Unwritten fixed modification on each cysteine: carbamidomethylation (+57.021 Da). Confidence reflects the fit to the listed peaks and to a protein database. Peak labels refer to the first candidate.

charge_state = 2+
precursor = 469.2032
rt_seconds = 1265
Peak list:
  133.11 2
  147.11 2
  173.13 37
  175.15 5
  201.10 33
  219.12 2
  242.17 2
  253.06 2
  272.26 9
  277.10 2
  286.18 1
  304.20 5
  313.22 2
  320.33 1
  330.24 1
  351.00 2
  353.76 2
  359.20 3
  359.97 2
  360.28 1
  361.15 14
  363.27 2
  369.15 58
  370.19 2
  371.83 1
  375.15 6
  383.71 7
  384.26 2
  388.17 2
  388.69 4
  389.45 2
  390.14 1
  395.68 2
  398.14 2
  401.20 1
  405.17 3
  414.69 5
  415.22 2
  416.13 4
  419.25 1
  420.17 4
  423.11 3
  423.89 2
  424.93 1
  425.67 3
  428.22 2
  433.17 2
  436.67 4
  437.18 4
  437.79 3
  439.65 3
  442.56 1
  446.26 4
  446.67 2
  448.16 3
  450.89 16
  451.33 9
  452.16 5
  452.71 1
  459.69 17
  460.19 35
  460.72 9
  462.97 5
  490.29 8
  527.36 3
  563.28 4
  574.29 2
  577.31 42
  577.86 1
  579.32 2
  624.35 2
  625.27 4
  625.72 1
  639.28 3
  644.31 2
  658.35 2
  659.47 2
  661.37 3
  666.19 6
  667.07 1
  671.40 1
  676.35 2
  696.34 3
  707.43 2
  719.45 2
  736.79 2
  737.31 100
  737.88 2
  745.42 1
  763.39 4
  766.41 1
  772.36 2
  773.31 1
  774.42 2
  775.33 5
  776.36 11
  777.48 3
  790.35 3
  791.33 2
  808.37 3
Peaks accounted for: 175.15 is y1, 304.20 is y2, 375.15 is y3, 490.29 is y4, 577.31 is y5, 737.31 is y6, 369.15 is y6^2+, 425.67 is y7^2+, 201.10 is b2, 361.15 is b3, 448.16 is b4, 563.28 is b5, 763.39 is b7, 173.13 is a2, 420.17 is a4, 460.19 is precursor-H2O^2+
Top candidate: SLCSDAER
Certainty: 99%
Monoisotopic mass: 936.3971 Da | Precursor error: -5.6 ppm | Explained intensity: 59% | Bonds covered: 7 of 7 | Species: Prymnesium parvum | Measured neutral mass: 936.392 Da

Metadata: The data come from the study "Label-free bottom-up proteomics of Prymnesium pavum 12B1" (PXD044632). Sample organism: Prymnesium parvum. Sample conditions: strain: 12B1; material: lyophilized cell pellet; extract: tryptic peptides (urea/SDS lysate). Digested with trypsin. Which instrument and fragmentation? Orbitrap Fusion and CID. Expect fragment mass errors of up to 0.5 m/z.